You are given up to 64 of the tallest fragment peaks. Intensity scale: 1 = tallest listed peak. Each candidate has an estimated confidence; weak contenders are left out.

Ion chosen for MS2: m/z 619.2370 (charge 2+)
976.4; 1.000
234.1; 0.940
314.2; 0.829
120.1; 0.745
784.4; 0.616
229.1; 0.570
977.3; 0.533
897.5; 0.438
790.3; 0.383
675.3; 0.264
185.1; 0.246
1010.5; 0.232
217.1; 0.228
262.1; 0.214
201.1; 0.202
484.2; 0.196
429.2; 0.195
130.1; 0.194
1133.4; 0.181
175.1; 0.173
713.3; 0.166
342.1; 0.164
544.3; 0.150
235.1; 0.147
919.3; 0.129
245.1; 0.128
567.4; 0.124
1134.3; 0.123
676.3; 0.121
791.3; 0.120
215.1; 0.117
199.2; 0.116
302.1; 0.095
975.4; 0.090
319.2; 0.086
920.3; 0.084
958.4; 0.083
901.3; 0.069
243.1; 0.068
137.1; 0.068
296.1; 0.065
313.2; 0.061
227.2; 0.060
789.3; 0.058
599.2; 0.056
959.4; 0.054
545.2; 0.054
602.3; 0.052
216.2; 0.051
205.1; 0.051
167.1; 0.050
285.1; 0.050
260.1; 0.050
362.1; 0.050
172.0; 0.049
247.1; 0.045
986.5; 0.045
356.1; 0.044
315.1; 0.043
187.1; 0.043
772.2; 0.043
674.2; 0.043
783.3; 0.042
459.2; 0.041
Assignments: 185.1 y1; 314.2 y2; 429.2 y3; 544.3 y4; 675.3 y5; 790.3 y6; 919.3 y7; 976.4 y8; 262.1 b2; 319.2 b3; 167.1 y1-H2O; 296.1 y2-H2O; 772.2 y6-H2O; 901.3 y7-H2O; 958.4 y8-H2O; 245.1 b2-NH3; 302.1 b3-NH3; 234.1 a2; 120.1 imm. F; 920.3 y7 13C; 977.3 y8 13C
Candidate: NFGEDMDDER[+10.0083] 0.99
Modified residues: a heavy SILAC label on R10
Mass error: +0.2 ppm
Share of listed intensity explained: 54%
Bonds covered: 8 of 9
Residues the ladder does not order: N1-F2

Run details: Organism: Homo sapiens. Note that the instrument was Orbitrap Fusion. Expect fragment mass errors of up to 0.5 m/z.